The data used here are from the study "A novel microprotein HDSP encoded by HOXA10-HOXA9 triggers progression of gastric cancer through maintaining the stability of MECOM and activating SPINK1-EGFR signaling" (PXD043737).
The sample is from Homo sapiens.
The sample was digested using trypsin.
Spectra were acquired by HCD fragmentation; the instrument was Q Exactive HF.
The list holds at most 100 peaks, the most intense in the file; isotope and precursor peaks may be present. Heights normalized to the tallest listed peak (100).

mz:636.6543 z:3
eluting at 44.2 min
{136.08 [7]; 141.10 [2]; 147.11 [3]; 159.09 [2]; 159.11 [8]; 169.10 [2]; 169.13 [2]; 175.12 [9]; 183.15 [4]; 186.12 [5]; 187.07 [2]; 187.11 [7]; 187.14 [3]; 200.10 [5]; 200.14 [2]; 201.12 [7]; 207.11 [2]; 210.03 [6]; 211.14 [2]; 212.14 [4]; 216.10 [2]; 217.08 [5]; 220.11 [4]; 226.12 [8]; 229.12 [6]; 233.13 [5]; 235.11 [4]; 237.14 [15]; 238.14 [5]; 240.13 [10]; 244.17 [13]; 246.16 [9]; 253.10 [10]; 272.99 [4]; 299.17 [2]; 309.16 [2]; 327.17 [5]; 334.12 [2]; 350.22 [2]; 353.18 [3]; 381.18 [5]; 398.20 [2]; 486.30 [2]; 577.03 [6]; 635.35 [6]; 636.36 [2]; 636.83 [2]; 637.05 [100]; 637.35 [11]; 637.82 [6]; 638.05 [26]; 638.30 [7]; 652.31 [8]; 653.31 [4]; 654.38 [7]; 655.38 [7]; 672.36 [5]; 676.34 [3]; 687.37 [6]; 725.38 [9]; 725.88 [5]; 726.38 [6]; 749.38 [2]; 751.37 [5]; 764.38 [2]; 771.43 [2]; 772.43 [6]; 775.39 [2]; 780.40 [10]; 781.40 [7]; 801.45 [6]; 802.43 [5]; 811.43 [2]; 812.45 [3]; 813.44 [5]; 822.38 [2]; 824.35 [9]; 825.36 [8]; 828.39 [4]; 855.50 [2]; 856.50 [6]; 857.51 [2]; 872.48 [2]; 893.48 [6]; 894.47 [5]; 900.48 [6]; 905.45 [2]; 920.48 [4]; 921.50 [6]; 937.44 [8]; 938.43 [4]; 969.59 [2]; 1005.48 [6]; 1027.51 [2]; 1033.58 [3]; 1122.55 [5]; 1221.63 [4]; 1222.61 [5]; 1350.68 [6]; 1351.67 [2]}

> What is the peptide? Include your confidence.
VSGSQVEVNDIKNSFER
Estimated confidence: firm

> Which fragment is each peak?
175.12 y1, 226.12 y3^2, 652.31 y5, 780.40 y6, 893.48 y7, 1122.55 y9, 1221.63 y10, 1350.68 y11, 725.38 y12^2, 187.11 b2, 169.10 b2-H2O, 159.11 a2, 653.31 y5 iso1, 725.88 y12^2 iso1, 726.38 y12^2 iso2, 781.40 y6 iso1, 1351.67 y11 iso1

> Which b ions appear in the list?
b2.